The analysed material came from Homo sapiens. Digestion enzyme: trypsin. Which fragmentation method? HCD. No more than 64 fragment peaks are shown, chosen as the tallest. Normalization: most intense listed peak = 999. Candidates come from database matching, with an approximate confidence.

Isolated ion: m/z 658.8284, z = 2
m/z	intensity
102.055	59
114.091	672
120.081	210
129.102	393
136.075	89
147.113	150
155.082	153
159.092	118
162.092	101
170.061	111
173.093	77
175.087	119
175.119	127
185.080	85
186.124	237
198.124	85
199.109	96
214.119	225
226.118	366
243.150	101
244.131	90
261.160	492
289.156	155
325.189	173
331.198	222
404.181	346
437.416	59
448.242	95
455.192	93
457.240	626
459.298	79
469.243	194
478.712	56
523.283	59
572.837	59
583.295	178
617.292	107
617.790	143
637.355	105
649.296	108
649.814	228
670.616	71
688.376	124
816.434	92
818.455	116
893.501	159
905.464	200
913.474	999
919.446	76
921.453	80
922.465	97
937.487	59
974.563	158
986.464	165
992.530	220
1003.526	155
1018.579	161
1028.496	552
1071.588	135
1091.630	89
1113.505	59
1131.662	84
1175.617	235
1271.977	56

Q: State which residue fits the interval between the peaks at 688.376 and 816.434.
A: A gap of 128.058 fits glutamine (Q), residue mass 128.059.

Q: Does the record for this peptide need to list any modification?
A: The answer is yes: acetylation on the N-terminus.

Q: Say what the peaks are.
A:
y1 +K: 147.113
y3 +PS: 331.198
y4 +K: 459.298
y6 +ND: 688.376
y7 +Q: 816.434
y8 +P: 913.474
y8^2+: 457.240
y9 +D: 1028.496
b2 +(ac)-VF: 289.156
b3 +D: 404.181
b8: 986.464
y1-H2O: 129.102
y8-H2O^2+: 448.242
a1: 114.091
a2: 261.160
precursor-H2O^2+: 649.814
int PQ-CO: 198.124
int PQ: 226.118
int DK: 244.131
int DPQN: 455.192
F immonium: 120.081

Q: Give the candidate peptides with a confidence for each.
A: (ac)-VFDPQNDKPSK, near certain

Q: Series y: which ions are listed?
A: y1, y3, y4, y6, y7, y8 and y9.

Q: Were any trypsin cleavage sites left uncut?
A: No site was missed.

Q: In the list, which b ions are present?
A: b2, b3 and b8.

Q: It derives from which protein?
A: Actin-related protein 2/3 complex subunit 3 (ARPC3, O15145), residues 148 to 158.